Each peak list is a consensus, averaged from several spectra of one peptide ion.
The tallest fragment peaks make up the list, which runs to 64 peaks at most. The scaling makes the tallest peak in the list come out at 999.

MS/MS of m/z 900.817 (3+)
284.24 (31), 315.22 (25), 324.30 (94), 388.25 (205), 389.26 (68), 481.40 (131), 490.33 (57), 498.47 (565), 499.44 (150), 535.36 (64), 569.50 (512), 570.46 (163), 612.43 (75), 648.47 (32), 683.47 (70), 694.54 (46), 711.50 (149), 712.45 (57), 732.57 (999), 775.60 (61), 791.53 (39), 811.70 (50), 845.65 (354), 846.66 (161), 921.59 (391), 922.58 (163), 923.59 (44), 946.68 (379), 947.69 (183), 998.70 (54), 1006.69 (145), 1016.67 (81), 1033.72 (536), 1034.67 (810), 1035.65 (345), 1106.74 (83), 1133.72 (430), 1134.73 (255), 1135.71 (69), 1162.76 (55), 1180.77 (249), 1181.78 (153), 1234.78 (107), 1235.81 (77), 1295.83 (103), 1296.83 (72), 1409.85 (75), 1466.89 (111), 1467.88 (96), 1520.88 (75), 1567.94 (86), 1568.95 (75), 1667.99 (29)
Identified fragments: {"y(4)-NH3": 481.40, "y(4)": 498.47, "y(4) iso1": 499.44, "y(5)": 569.50, "y(5) iso1": 570.46, "b(5)": 612.43, "y(11)^2+": 648.47, "a(6)": 683.47, "b(6)": 711.50, "b(6) iso1": 712.45, "y(6)": 732.57, "b(7)-NH3": 791.53, "y(7)": 845.65, "y(7) iso1": 846.66, "b(8)": 921.59, "b(8) iso1": 922.58, "y(8)": 946.68, "y(8) iso1": 947.69, "a(9)": 1006.69, "b(9)-H2O or y(9)-NH3": 1016.67, "y(9)": 1033.72, "b(9)": 1034.67, "b(9) iso1": 1035.65, "b(10)": 1133.72, "b(10) iso1": 1134.73, "y(10)": 1180.77, "y(10) iso1": 1181.78, "b(11)": 1234.78, "b(11) iso1": 1235.81, "y(11)": 1295.83, "y(11) iso1": 1296.83, "y(12)": 1409.85, "y(13)": 1466.89, "y(13) iso1": 1467.88, "b(14)": 1520.88, "y(14)": 1567.94, "y(14) iso1": 1568.95, "b(15)": 1667.99}
Proposed sequence: EDNPRVPIIVTGNDFSTLYAPLIR, very strong
PTMs: none
Calculated mass: 2699.4283 Da
Share of listed intensity explained: 89%
Protein match: Ribulose bisphosphate carboxylase/oxygenase activase, chloroplastic (RCA1, Q9ZT00)
Position in protein: 269-292
Protein's organism: Zea mays
Order not shown by the fragments: E1-R5, P7-I8, P21-R24

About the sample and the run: Sample organism: Zea mays. Dissociation method: HCD. Fragment masses are of low resolution, good to about 0.5 m/z.